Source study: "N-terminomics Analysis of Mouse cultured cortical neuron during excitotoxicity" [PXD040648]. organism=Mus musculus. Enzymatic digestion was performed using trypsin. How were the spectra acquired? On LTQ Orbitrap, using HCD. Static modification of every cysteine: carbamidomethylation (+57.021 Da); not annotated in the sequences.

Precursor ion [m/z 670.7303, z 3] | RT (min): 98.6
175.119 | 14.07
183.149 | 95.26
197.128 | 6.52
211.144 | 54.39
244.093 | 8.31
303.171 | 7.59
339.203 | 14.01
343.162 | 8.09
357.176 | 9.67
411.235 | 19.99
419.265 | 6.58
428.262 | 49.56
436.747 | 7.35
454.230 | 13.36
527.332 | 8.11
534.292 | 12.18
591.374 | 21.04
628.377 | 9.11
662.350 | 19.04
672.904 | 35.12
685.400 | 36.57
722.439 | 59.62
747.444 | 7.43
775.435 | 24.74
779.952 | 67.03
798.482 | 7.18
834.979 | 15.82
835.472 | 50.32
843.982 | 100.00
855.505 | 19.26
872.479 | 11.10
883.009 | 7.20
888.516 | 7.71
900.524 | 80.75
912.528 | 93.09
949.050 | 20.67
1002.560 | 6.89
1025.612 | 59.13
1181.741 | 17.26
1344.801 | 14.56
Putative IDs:
1) LPLQDVYK(me2)IGGIGTVPVGR | very likely, 90%
PTMs: dimethylation on K8; Chemical formula: C93H156N24O25; Monoisotopic mass: 2009.1673 Da; Share of listed intensity explained: 91%
Fragment ions: 175.12: y1+; 183.15: a2+; 197.13: internal VP; 211.14: b2+; 244.09: internal QD; 339.20: internal PLQ; 343.16: internal QDV; 357.18: internal LQD; 411.24: y4-NH3+; 419.27: internal VYK(me2); 428.26: y4+; 454.23: internal PLQD; 527.33: y5+; 534.29: internal DVYK(me2); 591.37: y12++; 628.38: y6+; 672.90: y13++; 685.40: y7+; 722.44: y14++; 779.95: y15++; 798.48: y8+; 834.98: y16-H2O++; 835.47: y16-NH3++; 843.98: y16++; 855.51: y9+; 900.52: y17++; 912.53: y10+; 949.05: y18++; 1025.61: y11+; 1181.74: y12+; 1344.80: y13+